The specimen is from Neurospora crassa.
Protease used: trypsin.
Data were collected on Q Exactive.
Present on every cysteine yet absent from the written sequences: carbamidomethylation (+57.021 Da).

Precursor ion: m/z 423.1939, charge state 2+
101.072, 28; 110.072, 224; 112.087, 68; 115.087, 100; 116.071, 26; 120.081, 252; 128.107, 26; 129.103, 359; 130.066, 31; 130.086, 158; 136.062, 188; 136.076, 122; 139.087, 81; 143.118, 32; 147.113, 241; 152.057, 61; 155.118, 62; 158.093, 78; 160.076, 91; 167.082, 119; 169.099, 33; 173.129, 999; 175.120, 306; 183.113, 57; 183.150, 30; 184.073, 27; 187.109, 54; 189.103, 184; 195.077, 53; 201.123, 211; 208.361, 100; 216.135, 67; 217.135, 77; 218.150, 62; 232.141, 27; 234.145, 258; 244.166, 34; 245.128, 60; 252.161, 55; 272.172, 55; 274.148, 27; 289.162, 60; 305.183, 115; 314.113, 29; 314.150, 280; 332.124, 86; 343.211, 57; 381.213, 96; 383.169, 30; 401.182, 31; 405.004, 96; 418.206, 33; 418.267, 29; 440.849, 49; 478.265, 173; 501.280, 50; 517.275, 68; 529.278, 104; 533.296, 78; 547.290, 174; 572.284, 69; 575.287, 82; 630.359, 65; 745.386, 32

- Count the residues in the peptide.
  Its length is 7 residues.

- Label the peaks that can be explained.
  a2 (173.13); y1-18 (129.10); y2 (234.15); immonium F (120.08); y1 (147.11); b2 (201.12); y5-98 (547.29); y4 (478.27); y1-17 (130.09); y3 (381.21); y2-18 (216.14); b2-18 (183.11); y5-98^2 (274.15)

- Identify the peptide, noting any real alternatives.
    SLS(ph)PFSK (0.99)

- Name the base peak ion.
  The annotation at m/z 173.129 is a2, which stands for the first 2 residues (SL), charge 1+, minus CO.

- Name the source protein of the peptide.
  Zinc knuckle-domain-containing protein (NCU01017, Q1K8D2), residues 278 to 284.